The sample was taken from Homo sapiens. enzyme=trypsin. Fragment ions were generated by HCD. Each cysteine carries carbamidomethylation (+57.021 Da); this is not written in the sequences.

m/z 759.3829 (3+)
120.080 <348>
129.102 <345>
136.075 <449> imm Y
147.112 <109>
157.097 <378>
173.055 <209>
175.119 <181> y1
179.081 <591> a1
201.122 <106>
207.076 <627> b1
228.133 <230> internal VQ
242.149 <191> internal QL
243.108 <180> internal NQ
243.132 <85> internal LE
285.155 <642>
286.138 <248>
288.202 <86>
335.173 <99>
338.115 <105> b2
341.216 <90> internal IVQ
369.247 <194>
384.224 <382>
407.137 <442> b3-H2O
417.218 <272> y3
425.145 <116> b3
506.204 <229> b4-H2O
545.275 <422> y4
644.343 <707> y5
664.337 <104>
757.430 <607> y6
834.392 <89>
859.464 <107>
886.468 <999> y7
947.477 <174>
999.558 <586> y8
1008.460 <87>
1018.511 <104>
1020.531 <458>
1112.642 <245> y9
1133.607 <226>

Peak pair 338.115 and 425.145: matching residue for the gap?
Here the gap is 87.030, a match for serine (S) with its residue mass of 87.032.

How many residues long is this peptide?
Residue count: 19.

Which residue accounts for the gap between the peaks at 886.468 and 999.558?
That is a gap of 113.090, so it matches leucine or isoleucine (L/I) (residue mass 113.084).

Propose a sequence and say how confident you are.
(carb)-YMSVNQAAQQLLEIVQNQR
Match probability: 99%

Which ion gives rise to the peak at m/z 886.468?
m/z 886.468, ion y7, the last 7 residues (EIVQNQR), charge 1+.

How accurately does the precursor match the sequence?
The expected m/z is 759.3866, making the error -4.8 ppm.

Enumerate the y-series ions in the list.
y1, y3, y4, y5, y6, y7, y8 and y9.